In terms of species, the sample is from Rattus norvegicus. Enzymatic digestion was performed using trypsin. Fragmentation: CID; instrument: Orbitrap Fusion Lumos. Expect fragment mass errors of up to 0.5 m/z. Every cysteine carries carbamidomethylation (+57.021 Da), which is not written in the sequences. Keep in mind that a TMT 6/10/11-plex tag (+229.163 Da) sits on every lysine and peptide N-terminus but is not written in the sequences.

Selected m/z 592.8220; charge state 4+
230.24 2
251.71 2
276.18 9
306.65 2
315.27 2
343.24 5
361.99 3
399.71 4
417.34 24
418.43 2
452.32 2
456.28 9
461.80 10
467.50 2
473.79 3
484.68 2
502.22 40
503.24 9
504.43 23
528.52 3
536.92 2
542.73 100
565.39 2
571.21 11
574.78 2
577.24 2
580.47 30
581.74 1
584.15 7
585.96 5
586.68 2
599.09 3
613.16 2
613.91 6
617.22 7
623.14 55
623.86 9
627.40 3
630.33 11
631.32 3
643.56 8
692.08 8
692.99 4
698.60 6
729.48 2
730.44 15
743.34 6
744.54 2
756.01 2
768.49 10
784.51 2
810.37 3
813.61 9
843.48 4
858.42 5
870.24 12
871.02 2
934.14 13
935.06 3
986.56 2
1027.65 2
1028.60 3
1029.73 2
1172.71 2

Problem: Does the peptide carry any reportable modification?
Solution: No modifications to list.

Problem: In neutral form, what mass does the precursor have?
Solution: 2367.259 Da, where the mass equals 4 times (m/z − 1.00728).

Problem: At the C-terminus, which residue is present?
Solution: Arginine, symbol R.

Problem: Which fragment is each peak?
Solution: 276.18 -> y2 +TR, 502.22 -> y4 +PE, 251.71 -> y4 2+, 630.33 -> y5 +Q, 743.34 -> y6 +L, 858.42 -> y7 +D, 986.56 -> y8 +Q, 1172.71 -> y10 +GE, 643.56 -> y11 2+ +L, 768.49 -> y13 2+ +LH, 417.34 -> b3 2+ +MKD, 473.79 -> b4 2+ +L, 599.09 -> b6 2+ +HL, 627.40 -> b7 2+ +G, 692.08 -> b8 2+ +E, 461.80 -> b8 3+, 504.43 -> b9 3+ +Q, 813.61 -> b10 2+ +D, 870.24 -> b11 2+ +L, 580.47 -> b11 3+, 934.14 -> b12 2+ +Q, 623.14 -> b12 3+, 542.73 -> b10 3+ or b5 2+, 503.24 -> y4 isotope, 631.32 -> y5 isotope

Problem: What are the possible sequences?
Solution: MKDLHLGEQDLQPETR (confidence 99%)

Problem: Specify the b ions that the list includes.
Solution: b3, b4, b6, b7, b8, b9, b10, b11 and b12.

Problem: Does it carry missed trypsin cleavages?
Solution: The peptide has 1, after K2.